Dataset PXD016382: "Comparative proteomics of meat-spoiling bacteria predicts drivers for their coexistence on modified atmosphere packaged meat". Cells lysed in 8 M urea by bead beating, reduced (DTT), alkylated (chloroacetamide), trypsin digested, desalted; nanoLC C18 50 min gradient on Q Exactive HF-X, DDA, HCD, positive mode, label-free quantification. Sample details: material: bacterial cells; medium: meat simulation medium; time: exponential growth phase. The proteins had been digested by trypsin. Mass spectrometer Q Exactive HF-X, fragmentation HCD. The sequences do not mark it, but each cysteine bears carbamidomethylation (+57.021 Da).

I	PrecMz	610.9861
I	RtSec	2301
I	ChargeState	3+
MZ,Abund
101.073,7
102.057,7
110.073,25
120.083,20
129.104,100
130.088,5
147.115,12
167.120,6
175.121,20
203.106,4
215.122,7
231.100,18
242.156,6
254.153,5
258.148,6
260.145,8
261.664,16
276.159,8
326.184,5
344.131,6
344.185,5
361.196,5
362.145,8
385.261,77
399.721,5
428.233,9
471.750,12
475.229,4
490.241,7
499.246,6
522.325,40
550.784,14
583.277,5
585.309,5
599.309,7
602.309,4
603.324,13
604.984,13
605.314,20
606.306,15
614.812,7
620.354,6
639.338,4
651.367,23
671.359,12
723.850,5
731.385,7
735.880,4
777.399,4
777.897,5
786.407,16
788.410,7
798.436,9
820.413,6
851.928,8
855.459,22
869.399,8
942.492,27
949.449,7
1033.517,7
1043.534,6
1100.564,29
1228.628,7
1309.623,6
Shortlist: {"KMTELQGTSGFEHPIR": "99%"}
Mods: none
Molecular formula: C79H127N23O25S
Calculated mass: 1829.9094 Da
Intensity explained: 75%
Cleavages seen: 14 of 15
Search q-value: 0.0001
Organism: Carnobacterium maltaromaticum
Neutral mass: 1829.936 Da
Assignments: 101.073 = imm Q | 102.057 = imm E | 110.073 = imm H | 120.083 = imm F | 175.121 = y1 | 203.106 = TE-CO internal | 231.100 = TE internal | 260.145 = b2 | 261.664 = y4 2+ | 326.184 = y5 2+ | 344.131 = MTE-H2O internal | 344.185 = TEL internal | 361.196 = b3 | 362.145 = MTE internal | 385.261 = y3 | 399.721 = y6 2+ | 428.233 = y7 2+ | 471.750 = y8 2+ | 475.229 = MTEL internal | 490.241 = b4 | 522.325 = y4 | 550.784 = y10 2+ | 585.309 = b5-H2O | 603.324 = b5 | 604.984 = precursor-H2O 3+ | 605.314 = precursor-NH3 3+ | 606.306 = y11-NH3 2+ | 614.812 = y11 2+ | 651.367 = y5 | 671.359 = y12 2+ | 723.850 = b13 2+ | 731.385 = b6 | 735.880 = y13 2+ | 777.399 = y14-H2O 2+ | 777.897 = y14-NH3 2+ | 786.407 = y14 2+ | 788.410 = b7 | 798.436 = y6 | 820.413 = b15-NH3 2+ | 851.928 = y15 2+ | 855.459 = y7 | 942.492 = y8 | 1033.517 = b10 | 1043.534 = y9 | 1100.564 = y10 | 1228.628 = y11 | 1309.623 = b12